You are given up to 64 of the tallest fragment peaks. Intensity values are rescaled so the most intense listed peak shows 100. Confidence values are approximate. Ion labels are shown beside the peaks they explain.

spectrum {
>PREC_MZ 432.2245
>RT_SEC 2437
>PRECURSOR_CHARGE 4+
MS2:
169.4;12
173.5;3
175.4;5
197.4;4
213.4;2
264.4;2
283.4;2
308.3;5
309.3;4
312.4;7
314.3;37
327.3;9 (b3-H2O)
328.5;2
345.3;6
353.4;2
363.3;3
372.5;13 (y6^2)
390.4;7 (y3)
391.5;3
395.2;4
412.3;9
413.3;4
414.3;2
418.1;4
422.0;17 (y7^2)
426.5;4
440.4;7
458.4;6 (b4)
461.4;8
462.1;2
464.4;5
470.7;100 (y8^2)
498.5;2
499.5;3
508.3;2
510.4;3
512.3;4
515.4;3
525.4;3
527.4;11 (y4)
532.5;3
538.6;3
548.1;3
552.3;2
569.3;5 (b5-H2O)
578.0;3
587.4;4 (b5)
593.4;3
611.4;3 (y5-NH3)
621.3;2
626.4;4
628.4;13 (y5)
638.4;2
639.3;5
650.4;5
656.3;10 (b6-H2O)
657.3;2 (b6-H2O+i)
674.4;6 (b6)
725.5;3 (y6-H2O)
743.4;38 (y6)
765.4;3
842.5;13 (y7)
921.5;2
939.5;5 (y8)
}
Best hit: ETNLESIPVDTHSKR
Match confidence: 99%
Modifications: none; Monoisotopic mass: 1724.8693 Da; Share of listed intensity explained: 56%; Cleavages seen: 9 of 14; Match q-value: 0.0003; Observed mass: 1724.869 Da; Stretches of unproven order: E1-L4, S13-R15

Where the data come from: Organism of origin: Pogona vitticeps. Digestion of the proteins employed trypsin. Instrument | Orbitrap Fusion Lumos. Fragment masses are of low resolution, good to about 0.5 m/z.